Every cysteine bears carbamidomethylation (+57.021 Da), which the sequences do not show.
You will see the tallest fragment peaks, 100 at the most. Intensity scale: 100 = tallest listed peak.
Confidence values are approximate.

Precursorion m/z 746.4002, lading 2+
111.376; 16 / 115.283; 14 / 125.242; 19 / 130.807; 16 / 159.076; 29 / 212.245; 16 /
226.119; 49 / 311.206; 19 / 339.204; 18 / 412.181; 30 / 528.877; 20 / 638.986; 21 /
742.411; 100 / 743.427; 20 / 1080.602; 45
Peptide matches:
#1 (pyro)-QAAASPGALPAALQSR (confidence 60%)
Neutral mass: 1490.786 Da
Assigned peaks: internal AS = 159.08 | a3 = 226.12 | internal PGAL = 339.20 | b5 = 412.18 | y7 = 742.41 | y11 = 1080.60

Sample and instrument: Taxonomy: Chlamydomonas reinhardtii. Cleavage enzyme: trypsin. Instrument used: Q Exactive.